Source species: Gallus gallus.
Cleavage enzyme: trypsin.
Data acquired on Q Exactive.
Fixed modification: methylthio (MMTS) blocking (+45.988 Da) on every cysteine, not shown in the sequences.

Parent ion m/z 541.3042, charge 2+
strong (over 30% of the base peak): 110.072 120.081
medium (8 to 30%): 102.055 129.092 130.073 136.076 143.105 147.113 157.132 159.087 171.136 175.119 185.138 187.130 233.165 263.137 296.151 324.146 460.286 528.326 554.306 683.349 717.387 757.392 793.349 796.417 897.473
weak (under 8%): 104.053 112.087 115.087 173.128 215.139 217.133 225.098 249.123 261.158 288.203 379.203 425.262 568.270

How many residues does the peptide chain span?
A total of 9 residues.

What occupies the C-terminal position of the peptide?
R, that is, arginine.

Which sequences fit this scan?
LATIEEHLR
Estimated confidence: 0.99
Other candidates: none

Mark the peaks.
immonium E at 102.055, immonium H at 110.072, immonium R-NH3 at 112.087, a2 at 157.132, y1 at 175.119, y2 at 288.203, y3 at 425.262, y4 at 554.306, y5 at 683.349, y7 at 897.473

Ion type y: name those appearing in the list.
y1, y2, y3, y4, y5 and y7.